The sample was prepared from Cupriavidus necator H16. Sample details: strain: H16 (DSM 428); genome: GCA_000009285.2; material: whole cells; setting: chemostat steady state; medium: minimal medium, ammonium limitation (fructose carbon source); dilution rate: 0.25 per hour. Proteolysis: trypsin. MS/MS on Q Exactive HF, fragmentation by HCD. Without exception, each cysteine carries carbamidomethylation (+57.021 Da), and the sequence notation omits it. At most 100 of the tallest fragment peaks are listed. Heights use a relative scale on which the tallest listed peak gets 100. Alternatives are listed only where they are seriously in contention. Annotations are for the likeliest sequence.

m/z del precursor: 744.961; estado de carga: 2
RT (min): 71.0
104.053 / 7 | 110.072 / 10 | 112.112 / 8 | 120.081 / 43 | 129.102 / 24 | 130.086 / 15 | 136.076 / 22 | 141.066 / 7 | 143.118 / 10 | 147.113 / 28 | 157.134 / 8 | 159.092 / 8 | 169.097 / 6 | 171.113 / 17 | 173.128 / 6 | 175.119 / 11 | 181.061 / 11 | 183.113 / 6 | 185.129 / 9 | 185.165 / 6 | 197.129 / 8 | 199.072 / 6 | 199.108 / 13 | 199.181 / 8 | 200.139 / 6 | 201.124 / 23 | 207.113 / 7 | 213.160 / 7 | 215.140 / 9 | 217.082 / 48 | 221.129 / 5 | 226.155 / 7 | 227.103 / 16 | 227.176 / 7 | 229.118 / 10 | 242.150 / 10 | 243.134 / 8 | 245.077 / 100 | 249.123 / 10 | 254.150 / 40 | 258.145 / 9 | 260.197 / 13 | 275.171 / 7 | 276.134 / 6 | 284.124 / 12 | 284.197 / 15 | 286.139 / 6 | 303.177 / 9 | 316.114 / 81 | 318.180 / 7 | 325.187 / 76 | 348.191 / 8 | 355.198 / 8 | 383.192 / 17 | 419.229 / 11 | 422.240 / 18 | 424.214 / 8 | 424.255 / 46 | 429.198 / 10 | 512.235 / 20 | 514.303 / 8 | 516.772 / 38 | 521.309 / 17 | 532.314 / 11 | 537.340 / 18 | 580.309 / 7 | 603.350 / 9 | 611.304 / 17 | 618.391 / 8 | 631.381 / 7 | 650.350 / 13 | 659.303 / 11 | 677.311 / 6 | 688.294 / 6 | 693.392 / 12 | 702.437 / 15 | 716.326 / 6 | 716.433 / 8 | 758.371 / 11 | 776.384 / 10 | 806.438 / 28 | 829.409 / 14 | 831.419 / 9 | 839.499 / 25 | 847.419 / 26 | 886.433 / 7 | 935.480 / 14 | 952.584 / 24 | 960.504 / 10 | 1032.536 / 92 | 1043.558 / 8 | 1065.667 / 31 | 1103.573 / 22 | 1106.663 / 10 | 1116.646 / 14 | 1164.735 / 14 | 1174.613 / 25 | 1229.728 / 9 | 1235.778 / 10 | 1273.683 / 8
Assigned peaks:
ion	m/z
y1 +K	147.113
y2 +L	260.197
y6	702.437
y7 +H	839.499
y8 +L	952.584
y9 +I	1065.667
y10 +V	1164.735
y11 +A	1235.778
y11(2+)	618.391
b2 +[+26.0157]-GG	141.066
b3 +I	254.150
b4 +A	325.187
b5 +V	424.255
b6 +I	537.340
b11	1116.646
b12 +I	1229.728
y1-H2O	129.102
y1-NH3	130.086
a3	226.155
internal GIA	242.150
internal IAV	284.197
imm H	110.072
Plausible peptides:
1. [+26.0157]-GGIAVILHSLEILK (0.90)
Monoisotopic mass: 1487.9076 Da; Intensity explained: 28%; Backbone bonds with an ion: 10 of 13; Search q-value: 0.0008; From protein: M20/M25/M40 family metallo-hydrolase (H16_B1105, Q0K278); Precursor neutral mass: 1487.907 Da; Residues the ladder does not order: G1-G2, S9-E11